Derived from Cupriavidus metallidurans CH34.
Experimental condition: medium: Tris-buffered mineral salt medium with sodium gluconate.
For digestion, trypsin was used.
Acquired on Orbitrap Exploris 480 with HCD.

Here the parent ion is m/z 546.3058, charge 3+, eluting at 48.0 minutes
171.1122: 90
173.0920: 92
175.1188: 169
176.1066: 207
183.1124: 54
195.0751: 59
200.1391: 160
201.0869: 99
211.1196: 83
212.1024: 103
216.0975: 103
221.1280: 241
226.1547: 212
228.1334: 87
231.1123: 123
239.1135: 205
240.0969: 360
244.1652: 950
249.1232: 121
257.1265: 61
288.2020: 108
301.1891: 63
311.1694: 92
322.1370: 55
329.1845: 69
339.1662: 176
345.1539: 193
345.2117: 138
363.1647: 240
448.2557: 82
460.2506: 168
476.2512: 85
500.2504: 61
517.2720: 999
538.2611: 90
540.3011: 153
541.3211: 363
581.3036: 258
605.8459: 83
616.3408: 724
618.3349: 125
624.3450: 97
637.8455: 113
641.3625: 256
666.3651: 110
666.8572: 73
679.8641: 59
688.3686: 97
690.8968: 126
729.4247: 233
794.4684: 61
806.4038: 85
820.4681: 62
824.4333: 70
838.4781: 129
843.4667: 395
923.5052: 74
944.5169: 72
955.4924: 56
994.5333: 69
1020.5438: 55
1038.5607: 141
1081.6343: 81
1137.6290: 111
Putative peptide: QQVAEPLRQEITPK - high, 90%
Share of listed intensity explained: 51%; Bond coverage: 6 of 13; Protein's organism: Cupriavidus metallidurans; Precursor neutral mass: 1635.896 Da
Assignments: 171.11 [internal VA], 173.09 [internal AE-CO], 200.14 [internal QV-CO], 201.09 [internal AE], 226.15 [y2-H2O], 228.13 [internal QV], 239.11 [b2-H2O], 240.10 [b2-NH3], 244.17 [y2], 257.13 [b2], 339.17 [b3-NH3], 345.21 [y3], 517.27 [b9-NH3²⁺], 538.26 [b5-H2O], 540.30 [p-H2O³⁺], 541.32 [y9²⁺], 581.30 [b10-H2O²⁺], 605.85 [y10²⁺], 624.35 [internal PLRQE], 637.85 [b11-H2O²⁺], 641.36 [y11²⁺], 688.37 [b12-H2O²⁺], 690.90 [y12²⁺], 1081.63 [y9]
Probably mixed in: FTNLVGPSTR, 2+, precursor 546.30. Ions: 175.12 [y1], 249.12 [b2], 363.16 [b3], 460.25 [y4], 476.25 [b4], 616.34 [y6], 729.42 [y7], 843.47 [y8], 944.52 [y9]